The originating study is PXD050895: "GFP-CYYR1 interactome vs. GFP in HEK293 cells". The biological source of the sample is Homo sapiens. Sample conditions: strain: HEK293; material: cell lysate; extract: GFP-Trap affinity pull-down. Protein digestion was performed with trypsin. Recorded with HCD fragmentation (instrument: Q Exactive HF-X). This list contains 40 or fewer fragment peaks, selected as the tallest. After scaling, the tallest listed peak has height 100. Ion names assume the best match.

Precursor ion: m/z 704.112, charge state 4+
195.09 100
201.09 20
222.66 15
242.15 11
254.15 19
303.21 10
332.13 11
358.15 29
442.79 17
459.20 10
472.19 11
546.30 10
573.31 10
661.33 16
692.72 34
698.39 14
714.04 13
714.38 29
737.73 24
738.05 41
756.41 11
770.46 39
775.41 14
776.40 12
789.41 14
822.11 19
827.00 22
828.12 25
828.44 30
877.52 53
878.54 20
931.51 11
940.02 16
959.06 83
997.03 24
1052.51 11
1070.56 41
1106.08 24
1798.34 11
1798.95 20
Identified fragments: 201.09 (b2), 303.21 (y2), 332.13 (b3), 472.19 (b5-H2O), 546.30 (y4), 661.33 (y5), 714.04 (y17 3+), 714.38 (y17 3+ isotope), 737.73 (y18 3+), 738.05 (y18 3+ isotope), 775.41 (y19 3+), 789.41 (y6), 828.12 (y21 3+), 997.03 (y16 2+), 1070.56 (y17 2+), 1106.08 (y18 2+)
Candidate: (+42.01)-ASMGTLAFDEYGRPFLIIKDQDRK - 90%
Molecular formula: C126H197N33O38S | Matched intensity: 35% | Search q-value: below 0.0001 | Species: Homo sapiens | Stretches of unproven order: A1-S2, G4-T5, D9-I18, Q21-D22, R23-K24